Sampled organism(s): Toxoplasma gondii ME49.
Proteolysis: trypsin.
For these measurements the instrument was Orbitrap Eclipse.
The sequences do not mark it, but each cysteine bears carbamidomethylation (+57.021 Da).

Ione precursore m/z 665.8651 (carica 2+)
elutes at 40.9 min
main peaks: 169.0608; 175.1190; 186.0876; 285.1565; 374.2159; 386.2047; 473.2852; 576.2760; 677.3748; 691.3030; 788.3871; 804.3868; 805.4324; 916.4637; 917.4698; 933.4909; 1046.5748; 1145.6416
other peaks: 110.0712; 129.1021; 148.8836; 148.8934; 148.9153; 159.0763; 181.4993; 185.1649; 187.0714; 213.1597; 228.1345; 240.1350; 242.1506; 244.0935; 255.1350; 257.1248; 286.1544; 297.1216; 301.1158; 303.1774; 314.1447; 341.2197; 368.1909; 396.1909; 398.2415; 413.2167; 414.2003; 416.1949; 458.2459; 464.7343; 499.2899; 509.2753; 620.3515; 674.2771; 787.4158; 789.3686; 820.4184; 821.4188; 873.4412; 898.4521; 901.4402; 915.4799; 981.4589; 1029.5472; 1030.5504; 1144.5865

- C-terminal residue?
  Arginine, symbol R.

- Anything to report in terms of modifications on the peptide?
  Nope.

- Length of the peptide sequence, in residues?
  12 residues in total.

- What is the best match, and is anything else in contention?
  1) GQVIQQGFVAQR [99%]

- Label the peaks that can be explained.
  {"169.0608": "b2-17", "175.1190": "y1", "185.1649": "internal VI-28", "186.0876": "b2", "213.1597": "internal VI", "228.1345": "internal QV", "242.1506": "internal IQ", "257.1248": "internal QQ", "285.1565": "b3", "286.1544": "y2-17", "303.1774": "y2", "314.1447": "internal QQG", "341.2197": "internal QVI", "374.2159": "y3", "398.2415": "b4", "473.2852": "y4", "509.2753": "b5-17", "620.3515": "y5", "677.3748": "y6", "805.4324": "y7", "916.4637": "y8-17", "933.4909": "y8", "1029.5472": "y9-17", "1046.5748": "y9", "1145.6416": "y10"}

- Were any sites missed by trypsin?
  Count: 0.

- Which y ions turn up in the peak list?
  y1, y2, y3, y4, y5, y6, y7, y8, y9 and y10.

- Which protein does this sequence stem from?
  Bromodomain-containing protein (TGME49_264640, S8GH82), residues 1322 to 1333.